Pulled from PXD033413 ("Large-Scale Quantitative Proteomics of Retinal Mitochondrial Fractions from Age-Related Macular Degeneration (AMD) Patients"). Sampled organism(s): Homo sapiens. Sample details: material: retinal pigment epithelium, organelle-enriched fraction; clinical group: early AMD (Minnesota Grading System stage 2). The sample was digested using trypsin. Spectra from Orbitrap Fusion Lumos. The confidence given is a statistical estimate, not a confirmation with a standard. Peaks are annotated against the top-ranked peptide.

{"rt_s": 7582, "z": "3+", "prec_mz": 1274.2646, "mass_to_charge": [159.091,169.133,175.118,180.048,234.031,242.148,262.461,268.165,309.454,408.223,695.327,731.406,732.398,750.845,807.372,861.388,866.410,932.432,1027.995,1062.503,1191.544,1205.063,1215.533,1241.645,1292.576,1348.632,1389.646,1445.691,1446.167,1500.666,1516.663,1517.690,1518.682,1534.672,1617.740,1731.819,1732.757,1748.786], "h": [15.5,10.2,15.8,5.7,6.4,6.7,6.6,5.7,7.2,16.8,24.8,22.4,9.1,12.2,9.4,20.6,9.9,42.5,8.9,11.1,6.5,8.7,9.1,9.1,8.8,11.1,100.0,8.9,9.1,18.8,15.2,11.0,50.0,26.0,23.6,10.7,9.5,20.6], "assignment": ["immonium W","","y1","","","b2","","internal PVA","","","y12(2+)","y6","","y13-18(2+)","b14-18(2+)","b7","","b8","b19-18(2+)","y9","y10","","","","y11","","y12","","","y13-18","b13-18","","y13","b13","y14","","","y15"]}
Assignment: LQDYGFHAPTMSWPVAGTLMVEPTESEDKAELDR
ID confidence: 90%
Monoisotopic mass: 3819.7760 Da
Precursor error: -1.1 ppm
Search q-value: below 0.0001
Protein's organism: Homo sapiens
Residues the ladder does not order: L1-Q2, D3-H7, P9-W13, P14-L19, S26-D28, K29-D33